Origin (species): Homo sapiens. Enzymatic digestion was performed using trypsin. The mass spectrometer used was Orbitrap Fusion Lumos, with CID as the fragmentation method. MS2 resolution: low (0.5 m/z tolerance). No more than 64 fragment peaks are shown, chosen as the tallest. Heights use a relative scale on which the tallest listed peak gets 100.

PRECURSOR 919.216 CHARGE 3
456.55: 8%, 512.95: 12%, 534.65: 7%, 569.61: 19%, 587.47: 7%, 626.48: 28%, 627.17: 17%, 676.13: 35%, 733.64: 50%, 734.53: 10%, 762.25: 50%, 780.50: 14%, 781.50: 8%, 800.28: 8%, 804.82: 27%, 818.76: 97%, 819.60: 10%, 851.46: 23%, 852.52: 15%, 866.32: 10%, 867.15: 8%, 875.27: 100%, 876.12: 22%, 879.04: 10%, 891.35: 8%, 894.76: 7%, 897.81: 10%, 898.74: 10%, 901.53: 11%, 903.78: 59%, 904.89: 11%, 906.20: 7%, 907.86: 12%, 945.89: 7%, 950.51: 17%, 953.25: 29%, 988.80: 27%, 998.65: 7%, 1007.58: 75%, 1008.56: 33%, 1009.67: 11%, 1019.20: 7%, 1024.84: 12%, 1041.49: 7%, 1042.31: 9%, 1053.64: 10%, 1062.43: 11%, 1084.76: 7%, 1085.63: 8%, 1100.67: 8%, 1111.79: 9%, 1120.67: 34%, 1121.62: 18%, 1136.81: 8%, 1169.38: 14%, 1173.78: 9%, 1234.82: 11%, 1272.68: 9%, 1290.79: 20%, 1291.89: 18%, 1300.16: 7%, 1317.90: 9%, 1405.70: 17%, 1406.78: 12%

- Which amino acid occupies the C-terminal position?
  Arginine, i.e. R.

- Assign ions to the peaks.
  b4(2+) = 456.55 | b5(2+) = 512.95 | b6(2+) = 569.61 | b1 = 587.47 | b7(2+) = 626.48 | b8(2+) = 676.13 | b9(2+) = 733.64 | b10(2+) = 762.25 | y6 or b3-H2O = 780.50 | b11(2+) = 818.76 | y7 = 851.46 | y7 13C = 852.52 | b12-H2O(2+) or y16(2+) = 866.32 | b12(2+) = 875.27 | b13(2+) = 903.78 | y8 = 950.51 | b14(2+) = 953.25 | b15(2+) = 988.80 | y9 = 1007.58 | y9 13C = 1008.56 | b5 = 1024.84 | b16(2+) = 1062.43 | b17(2+) = 1111.79 | y10 = 1120.67 | y10 13C = 1121.62 | b18(2+) = 1169.38 | b19(2+) or b7-NH3 = 1234.82 | y12 = 1290.79 | y12 13C = 1291.89 | y13 = 1405.70 | y13 13C = 1406.78

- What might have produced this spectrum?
  (tmt)-K(tmt)PNLILNVDGLIGVAFVDMLR
Probability: 99%

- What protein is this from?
  ATP-citrate synthase (ACLY, P53396), residues 1018 to 1038.